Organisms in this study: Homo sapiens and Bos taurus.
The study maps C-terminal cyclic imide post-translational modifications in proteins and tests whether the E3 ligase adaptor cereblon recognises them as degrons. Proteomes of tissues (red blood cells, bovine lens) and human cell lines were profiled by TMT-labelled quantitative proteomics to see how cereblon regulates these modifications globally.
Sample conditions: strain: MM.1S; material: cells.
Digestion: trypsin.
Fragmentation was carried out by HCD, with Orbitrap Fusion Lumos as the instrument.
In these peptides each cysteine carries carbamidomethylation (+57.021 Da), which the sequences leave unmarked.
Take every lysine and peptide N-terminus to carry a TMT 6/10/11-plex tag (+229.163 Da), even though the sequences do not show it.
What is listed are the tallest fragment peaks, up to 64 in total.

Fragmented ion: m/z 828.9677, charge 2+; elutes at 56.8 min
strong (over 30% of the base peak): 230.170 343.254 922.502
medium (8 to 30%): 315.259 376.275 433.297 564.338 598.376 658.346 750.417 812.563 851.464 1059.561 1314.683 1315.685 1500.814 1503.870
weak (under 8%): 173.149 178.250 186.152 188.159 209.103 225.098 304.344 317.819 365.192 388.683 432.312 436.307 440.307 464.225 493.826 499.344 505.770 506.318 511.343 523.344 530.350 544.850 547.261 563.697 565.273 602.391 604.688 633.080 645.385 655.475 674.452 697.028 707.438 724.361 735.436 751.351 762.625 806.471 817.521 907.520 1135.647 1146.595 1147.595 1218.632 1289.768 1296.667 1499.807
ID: LPASHATWMGK (confidence 99%)
Elemental formula: C70[13C]8H123N17[15N]2O18S; Error: -0.9 ppm; Explained intensity: 72%; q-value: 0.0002; From protein: Xaa-Pro dipeptidase (PEPD, P12955); Position in protein: 100-110; Residues whose order the peaks leave open: none
Annotation: 209.103 (HA internal) | 225.098 (SH internal) | 230.170 (tag ion) | 315.259 (a1) | 343.254 (b1) | 376.275 (y1) | 433.297 (y2) | 440.307 (b2) | 464.225 (PASHA internal) | 511.343 (b3) | 564.338 (y3) | 565.273 (PASHAT internal) | 598.376 (b4) | 707.438 (a5) | 735.436 (b5) | 750.417 (y4) | 806.471 (b6) | 851.464 (y5) | 907.520 (b7) | 922.502 (y6) | 1059.561 (y7) | 1146.595 (y8) | 1147.595 (y8+i) | 1296.667 (y10-H2O) | 1314.683 (y10) | 1315.685 (y10+i)